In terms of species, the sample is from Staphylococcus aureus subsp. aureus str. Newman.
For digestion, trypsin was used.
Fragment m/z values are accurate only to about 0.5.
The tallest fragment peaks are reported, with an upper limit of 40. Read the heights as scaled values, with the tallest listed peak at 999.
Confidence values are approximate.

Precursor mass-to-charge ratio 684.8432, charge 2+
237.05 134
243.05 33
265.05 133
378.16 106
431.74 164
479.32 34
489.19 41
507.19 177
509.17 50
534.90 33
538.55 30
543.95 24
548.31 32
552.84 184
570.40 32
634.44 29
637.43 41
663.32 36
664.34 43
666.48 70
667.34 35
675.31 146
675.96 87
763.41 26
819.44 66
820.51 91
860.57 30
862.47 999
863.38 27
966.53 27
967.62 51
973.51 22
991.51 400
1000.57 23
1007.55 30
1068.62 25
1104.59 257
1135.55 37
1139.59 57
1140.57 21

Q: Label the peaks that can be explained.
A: 509.17 (y4), 637.43 (y5 +Q), 862.47 (y7 +PQ), 431.74 (y7(2+)), 991.51 (y8 +E), 1104.59 (y9 +I), 552.84 (y9(2+)), 634.44 (y10(2+) +Y), 265.05 (b2 +TY), 378.16 (b3 +I), 507.19 (b4 +E), 860.57 (b7 +PQQ), 1007.55 (b8 +F), 1135.55 (b9 +Q), 973.51 (y8-H2O), 489.19 (b4-H2O), 237.05 (a2), 479.32 (a4), 675.96 (p-H2O(2+)), 863.38 (y7 isotope)

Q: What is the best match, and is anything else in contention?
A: TYIEPQQFQSK
Posterior probability: 99%